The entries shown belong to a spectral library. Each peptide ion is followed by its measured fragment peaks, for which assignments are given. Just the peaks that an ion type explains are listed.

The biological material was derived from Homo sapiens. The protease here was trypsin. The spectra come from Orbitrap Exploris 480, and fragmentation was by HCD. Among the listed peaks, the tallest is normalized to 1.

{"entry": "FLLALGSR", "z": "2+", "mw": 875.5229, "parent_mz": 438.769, "ions": [[120.081, 1.000, "imm. F"], [157.134, 0.046, "int LA-CO"], [158.092, 0.020, "y1-NH3"], [175.119, 0.084, "y1"], [185.129, 0.052, "int LA"], [199.181, 0.051, "int LL-CO"], [227.175, 0.022, "int LL"], [233.165, 0.536, "a2"], [261.161, 0.267, "b2"], [299.687, 0.044, "y6-H2O(2+)"], [302.147, 0.021, "y3-NH3"], [319.173, 0.101, "y3"], [374.242, 0.035, "b3"], [415.232, 0.024, "y4-NH3"], [432.258, 0.193, "y4"], [503.296, 0.355, "y5"], [598.368, 0.347, "y6-H2O"], [616.379, 0.761, "y6"], [711.452, 0.244, "y7-H2O"], [729.464, 0.093, "y7"]]}
Estimated confidence: 0.99